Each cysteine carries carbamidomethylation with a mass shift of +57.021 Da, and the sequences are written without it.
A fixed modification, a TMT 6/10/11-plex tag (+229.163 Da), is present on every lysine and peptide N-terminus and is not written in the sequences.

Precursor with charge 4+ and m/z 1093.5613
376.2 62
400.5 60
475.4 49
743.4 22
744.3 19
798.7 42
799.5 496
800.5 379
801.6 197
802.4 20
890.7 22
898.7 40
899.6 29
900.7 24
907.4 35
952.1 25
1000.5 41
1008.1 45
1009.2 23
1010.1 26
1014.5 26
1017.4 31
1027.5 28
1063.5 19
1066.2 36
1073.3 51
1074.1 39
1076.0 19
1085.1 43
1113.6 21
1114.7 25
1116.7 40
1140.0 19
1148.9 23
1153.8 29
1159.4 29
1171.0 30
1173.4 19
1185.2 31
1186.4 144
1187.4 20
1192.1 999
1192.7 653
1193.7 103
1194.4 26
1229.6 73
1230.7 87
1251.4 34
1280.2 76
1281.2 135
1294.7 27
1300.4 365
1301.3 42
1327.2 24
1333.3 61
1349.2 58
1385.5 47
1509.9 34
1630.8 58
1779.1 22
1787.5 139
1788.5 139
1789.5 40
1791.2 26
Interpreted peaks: 376.2 y_1, 475.4 y_2, 743.4 b_10^2+, 799.5 y_5, 898.7 y_6, 899.6 y_6 iso1, 1008.1 b_15^2+, 1113.6 y_8, 1114.7 y_18^2+, 1229.6 b_19^2+
Putative peptide: QTRPVQSWLCDPDAMEQGETPLTM(ox)LQSQVPNIVK, 85% / another sequence or form, 15%
Bonds covered: 9 of 33 | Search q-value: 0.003 | Residues the ladder does not order: Q1-C10, D11-M15, Q17-E19, T20-Q26, S27-Q28, P30-I32

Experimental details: The origin of the sample is Homo sapiens. Experimental condition: fraction: 18. The digest was prepared with trypsin. Spectra from Orbitrap Fusion Lumos, fragmentation method CID. Fragment tolerance: 0.5 m/z.